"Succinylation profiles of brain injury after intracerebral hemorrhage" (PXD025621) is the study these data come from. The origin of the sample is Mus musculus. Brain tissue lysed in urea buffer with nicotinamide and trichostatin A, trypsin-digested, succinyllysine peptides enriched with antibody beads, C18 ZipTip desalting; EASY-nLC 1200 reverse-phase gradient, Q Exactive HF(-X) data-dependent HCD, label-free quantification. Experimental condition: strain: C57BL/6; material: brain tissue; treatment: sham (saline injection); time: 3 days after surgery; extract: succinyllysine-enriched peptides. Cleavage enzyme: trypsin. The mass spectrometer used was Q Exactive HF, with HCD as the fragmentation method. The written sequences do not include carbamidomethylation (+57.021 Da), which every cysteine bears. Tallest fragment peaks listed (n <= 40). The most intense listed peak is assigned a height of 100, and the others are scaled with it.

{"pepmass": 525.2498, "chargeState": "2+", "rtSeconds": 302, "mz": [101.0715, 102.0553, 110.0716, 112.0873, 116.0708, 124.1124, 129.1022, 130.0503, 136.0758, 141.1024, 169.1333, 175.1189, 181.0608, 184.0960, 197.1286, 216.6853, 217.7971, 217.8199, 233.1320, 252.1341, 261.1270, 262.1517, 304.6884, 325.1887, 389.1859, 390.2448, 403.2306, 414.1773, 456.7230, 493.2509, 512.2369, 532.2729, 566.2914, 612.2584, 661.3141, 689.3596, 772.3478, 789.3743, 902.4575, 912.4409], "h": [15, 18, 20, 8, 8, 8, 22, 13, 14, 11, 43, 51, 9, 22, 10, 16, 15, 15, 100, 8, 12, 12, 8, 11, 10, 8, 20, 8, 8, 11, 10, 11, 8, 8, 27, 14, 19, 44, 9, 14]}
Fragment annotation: 175.1189 y1, 532.2729 y4, 661.3141 y5, 789.3743 y6, 902.4575 y7, 261.1270 b2, 389.1859 b3, 772.3478 y6-NH3, 197.1286 b2-CH4SO, 325.1887 b3-CH4SO, 233.1320 a2, 493.2509 parent-CH4SO²⁺, 101.0715 immonium Q, 102.0553 immonium E, 112.0873 immonium R-NH3
Likeliest peptide: M(ox)LQEDELR
Match confidence: about even, 50%
Next best: M(ox)LQEEK(succ)R [about even, 40%]
Different peptides fit this precursor.
Measured neutral mass: 1048.485 Da